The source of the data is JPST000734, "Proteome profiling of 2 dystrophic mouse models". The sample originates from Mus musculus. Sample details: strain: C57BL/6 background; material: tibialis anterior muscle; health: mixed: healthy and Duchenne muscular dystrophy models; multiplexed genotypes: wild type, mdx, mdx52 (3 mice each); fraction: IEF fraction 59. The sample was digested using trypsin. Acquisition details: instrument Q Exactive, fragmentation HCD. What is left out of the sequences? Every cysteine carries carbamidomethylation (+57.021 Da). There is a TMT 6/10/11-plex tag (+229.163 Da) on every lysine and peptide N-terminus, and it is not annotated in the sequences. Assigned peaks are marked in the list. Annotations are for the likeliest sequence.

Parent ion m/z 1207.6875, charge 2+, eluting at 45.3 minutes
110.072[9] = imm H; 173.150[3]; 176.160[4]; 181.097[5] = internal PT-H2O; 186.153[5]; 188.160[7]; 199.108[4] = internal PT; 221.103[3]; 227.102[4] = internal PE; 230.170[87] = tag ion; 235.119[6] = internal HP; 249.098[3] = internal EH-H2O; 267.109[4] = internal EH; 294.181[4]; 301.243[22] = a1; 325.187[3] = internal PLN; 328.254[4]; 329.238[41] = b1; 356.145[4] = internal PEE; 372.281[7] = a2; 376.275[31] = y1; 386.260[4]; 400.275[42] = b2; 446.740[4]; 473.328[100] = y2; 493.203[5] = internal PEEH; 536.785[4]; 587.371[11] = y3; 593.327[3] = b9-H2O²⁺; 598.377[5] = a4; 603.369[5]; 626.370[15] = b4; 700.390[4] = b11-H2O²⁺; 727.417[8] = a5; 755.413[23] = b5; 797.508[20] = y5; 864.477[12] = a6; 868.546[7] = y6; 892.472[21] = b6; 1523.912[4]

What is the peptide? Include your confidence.
VAPEEHPTLLTEAPLNPK (99%)

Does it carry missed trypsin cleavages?
Zero missed sites.

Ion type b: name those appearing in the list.
b1, b2, b4, b5 and b6.